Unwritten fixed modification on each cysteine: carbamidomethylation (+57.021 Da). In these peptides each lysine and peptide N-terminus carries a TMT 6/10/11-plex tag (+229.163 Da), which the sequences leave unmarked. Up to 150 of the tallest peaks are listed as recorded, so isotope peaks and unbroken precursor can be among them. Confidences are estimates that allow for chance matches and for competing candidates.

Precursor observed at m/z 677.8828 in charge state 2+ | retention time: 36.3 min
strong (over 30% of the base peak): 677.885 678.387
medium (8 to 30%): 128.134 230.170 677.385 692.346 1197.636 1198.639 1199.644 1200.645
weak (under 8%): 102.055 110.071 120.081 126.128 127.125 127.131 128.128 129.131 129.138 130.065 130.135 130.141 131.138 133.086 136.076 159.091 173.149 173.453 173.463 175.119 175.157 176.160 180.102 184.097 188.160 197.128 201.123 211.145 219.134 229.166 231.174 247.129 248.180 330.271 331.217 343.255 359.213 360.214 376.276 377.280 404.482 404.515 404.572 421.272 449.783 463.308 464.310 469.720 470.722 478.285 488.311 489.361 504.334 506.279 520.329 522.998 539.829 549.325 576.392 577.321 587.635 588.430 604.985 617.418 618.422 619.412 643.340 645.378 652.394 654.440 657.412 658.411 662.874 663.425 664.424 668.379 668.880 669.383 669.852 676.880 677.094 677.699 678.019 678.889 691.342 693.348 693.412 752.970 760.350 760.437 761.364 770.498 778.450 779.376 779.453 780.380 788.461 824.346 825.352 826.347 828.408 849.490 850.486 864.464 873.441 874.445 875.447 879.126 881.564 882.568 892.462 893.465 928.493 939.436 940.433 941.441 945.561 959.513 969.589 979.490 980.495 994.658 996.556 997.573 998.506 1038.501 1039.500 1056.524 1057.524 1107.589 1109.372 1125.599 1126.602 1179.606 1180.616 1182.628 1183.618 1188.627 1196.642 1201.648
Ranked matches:
  EFADSISK (99%)
Modified residues: only the fixed ones | Molecular formula: C55[13C]8H101N11[15N]2O19 | Explained intensity: 73% | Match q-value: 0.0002 | Protein: A-kinase anchor protein 4 (AKAP4, Q5JQC9) | Protein positions: 324-331 | Neutral mass: 1353.751 Da
Annotated peaks:
* 376.276 = y1+
* 463.308 = y2+
* 576.392 = y3+
* 663.425 = y4+
* 778.450 = y5+
* 849.490 = y6+
* 996.556 = y7+
* 359.213 = b1+
* 506.279 = b2+
* 577.321 = b3+
* 692.346 = b4+
* 779.376 = b5+
* 892.462 = b6+
* 979.490 = b7+
* 760.437 = y5-H2O+
* 761.364 = b5-H2O+
* 874.445 = b6-H2O+
* 331.217 = a1+
* 478.285 = a2+
* 549.325 = a3+
* 864.464 = a6+
* 668.880 = precursor-H2O++
* 677.885 = precursor++
* 102.055 = immonium E
* 120.081 = immonium F
* 230.170 = tag ion
* 126.128 = tag reporter
* 127.125 = tag reporter
* 127.131 = tag reporter
* 128.128 = tag reporter
* 128.134 = tag reporter
* 129.131 = tag reporter
* 129.138 = tag reporter
* 130.135 = tag reporter
* 130.141 = tag reporter
* 131.138 = tag reporter
* 231.174 = tag ion 13C
* 360.214 = b1+ 13C
* 377.280 = y1+ 13C
* 464.310 = y2+ 13C
* 664.424 = y4+ 13C
* 669.383 = precursor-H2O++ 13C
* 678.387 = precursor++ 13C
* 678.889 = precursor++ 13C2
* 693.348 = b4+ 13C
* 779.453 = y5+ 13C
* 780.380 = b5+ 13C
* 850.486 = y6+ 13C
* 875.447 = b6-H2O+ 13C
* 893.465 = b6+ 13C

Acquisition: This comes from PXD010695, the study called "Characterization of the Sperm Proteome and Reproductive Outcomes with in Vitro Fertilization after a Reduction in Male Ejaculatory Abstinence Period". Organism of origin: Homo sapiens. Recorded for this sample: material: sperm from semen; clinical group: normal. The digest was prepared with trypsin. Instrument: Orbitrap Fusion (fragmentation by HCD).